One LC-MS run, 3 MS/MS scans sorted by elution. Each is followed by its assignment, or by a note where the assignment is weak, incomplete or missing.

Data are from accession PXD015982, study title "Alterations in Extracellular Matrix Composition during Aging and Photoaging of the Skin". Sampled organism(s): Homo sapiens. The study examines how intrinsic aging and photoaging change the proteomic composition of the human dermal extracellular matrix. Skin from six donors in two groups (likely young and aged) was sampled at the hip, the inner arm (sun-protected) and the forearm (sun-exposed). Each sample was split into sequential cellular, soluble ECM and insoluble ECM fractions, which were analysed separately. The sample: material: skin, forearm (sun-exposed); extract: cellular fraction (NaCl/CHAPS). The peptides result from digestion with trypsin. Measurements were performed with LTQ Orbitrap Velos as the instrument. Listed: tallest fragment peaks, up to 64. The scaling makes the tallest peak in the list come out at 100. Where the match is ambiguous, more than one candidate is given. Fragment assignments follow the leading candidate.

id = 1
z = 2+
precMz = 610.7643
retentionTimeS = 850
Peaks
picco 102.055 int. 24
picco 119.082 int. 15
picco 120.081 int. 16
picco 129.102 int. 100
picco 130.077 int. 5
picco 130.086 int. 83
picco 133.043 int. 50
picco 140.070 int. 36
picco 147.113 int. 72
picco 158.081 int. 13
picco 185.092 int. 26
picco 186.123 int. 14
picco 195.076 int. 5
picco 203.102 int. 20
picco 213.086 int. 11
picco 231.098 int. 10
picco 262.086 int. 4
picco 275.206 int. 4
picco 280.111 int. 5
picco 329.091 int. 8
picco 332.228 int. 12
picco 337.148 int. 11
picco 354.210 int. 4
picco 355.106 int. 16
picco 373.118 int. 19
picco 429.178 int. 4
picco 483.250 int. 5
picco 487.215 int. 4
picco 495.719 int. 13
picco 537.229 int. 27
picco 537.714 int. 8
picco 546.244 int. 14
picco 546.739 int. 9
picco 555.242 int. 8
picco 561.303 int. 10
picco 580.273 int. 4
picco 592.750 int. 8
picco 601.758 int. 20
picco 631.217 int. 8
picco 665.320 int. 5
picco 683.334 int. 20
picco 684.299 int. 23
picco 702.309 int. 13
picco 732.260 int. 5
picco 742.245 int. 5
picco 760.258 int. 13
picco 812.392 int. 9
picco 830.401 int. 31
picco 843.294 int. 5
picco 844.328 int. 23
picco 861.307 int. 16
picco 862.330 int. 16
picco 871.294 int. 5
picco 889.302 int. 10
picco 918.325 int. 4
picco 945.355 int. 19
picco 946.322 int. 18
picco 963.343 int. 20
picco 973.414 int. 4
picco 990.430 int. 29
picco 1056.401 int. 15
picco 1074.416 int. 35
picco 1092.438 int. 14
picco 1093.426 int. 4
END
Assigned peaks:
y1 +K	147.11
y2 +K	275.21
y3 +G	332.23
y6 +AE[Cation:Na]E	683.33
y7 +F	830.40
y8 +C[Carbamidomethyl]	990.43
y8²⁺	495.72
y9²⁺ +T	546.24
b2 +ET	231.10
b6	760.26
b7 +E	889.30
b8 +G	946.32
b9 +K	1074.42
b9²⁺	537.71
y1-H2O	129.10
y1-NH3	130.09
y6-H2O	665.32
y7-H2O	812.39
y8-NH3	973.41
b2-H2O	213.09
b3-H2O	373.12
b6-H2O	742.25
b7-H2O	871.29
b9-H2O	1056.40
a1	102.06
a2	203.10
a6	732.26
a7	861.31
a8	918.33
precursor-H2O²⁺	601.76
int GK	186.12
int TC[Carbamidomethyl]	262.09
imm F	120.08
imm C(cam)	133.04
Peptide call: ETC[Carbamidomethyl]FAEEGKK with a sodium ion in place of a proton (+21.982 Da) (unlocalised)
Confidence in the match: very likely

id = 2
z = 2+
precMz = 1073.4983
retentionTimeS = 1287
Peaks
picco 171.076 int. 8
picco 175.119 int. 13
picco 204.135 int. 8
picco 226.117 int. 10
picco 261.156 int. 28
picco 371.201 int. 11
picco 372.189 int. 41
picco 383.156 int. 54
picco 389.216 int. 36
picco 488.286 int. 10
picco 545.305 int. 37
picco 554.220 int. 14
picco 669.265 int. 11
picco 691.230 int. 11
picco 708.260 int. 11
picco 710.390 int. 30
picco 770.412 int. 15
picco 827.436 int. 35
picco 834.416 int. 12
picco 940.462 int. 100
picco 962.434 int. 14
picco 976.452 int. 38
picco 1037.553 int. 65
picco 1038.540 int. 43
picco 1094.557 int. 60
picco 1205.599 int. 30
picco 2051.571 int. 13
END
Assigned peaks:
y2 +GK	204.14
y3 +G	261.16
y4 +Q	389.22
y5 +V	488.29
y6 +G	545.31
y8 +PQ	770.41
y9 +G	827.44
y11 +PP[Oxidation]	1037.55
y12 +G	1094.56
y4-H2O	371.20
y4-NH3	372.19
y13-NH3	1205.60
int P[Oxidation]G	171.08
int PQ	226.12
int P[Oxidation]GPD	383.16
int P[Oxidation]GPDGN	554.22
Peptide call: GAP[Oxidation]GPDGNNGAQGPP[Oxidation]GPQGVQGGK
Confidence in the match: long shot

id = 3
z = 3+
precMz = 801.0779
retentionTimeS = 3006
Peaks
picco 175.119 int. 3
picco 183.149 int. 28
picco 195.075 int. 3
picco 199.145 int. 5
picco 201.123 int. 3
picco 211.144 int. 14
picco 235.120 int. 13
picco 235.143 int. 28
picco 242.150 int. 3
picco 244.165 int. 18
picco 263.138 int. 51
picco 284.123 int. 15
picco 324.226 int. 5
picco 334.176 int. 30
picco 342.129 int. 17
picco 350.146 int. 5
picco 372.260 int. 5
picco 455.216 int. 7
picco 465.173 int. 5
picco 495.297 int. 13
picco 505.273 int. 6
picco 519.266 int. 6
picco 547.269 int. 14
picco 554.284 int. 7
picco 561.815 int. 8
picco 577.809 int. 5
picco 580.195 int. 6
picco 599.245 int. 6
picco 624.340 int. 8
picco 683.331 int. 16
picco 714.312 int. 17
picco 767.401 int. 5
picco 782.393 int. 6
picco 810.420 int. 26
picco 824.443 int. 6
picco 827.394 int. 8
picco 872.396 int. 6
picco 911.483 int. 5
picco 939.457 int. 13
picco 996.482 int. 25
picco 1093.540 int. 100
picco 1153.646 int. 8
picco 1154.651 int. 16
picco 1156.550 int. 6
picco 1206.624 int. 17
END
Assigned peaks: no ion series assigned
Peptide call: none found